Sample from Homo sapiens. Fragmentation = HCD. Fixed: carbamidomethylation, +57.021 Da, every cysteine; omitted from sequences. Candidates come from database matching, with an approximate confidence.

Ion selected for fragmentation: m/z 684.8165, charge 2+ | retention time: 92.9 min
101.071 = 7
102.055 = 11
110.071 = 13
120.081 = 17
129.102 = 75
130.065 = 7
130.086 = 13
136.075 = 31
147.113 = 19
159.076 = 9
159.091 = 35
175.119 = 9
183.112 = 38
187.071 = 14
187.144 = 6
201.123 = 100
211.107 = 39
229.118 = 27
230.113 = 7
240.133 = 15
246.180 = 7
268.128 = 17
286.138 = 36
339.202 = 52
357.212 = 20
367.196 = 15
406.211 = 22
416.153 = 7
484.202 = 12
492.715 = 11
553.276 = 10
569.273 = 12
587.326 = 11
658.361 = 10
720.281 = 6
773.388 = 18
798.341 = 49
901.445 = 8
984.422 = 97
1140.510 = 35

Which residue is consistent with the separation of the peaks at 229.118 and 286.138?
Peak-to-peak difference 57.020; matches glycine (G), residue mass 57.021.

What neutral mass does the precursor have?
M = (m/z − 1.00728) × 2 = 1367.618 Da.

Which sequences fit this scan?
EVGVWDNYCVK [very high]

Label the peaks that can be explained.
m/z 147.113: y1 +K
m/z 246.180: y2 +V
m/z 406.211: y3 +C
m/z 569.273: y4 +Y
m/z 798.341: y6 +DN
m/z 984.422: y7 +W
m/z 492.715: y7²⁺
m/z 1140.510: y9 +GV
m/z 229.118: b2 +EV
m/z 286.138: b3 +G
m/z 129.102: y1-H2O
m/z 130.086: y1-NH3
m/z 484.202: y7-NH3²⁺
m/z 211.107: b2-H2O
m/z 268.128: b3-H2O
m/z 367.196: b4-H2O
m/z 553.276: b5-H2O
m/z 102.055: a1
m/z 201.123: a2
m/z 416.153: internal WDN
m/z 136.075: imm Y
m/z 159.091: imm W

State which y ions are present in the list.
y1, y2, y3, y4, y6, y7 and y9.

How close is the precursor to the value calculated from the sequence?
Using the theoretical m/z of 684.8163, one obtains an error of +0.3 ppm.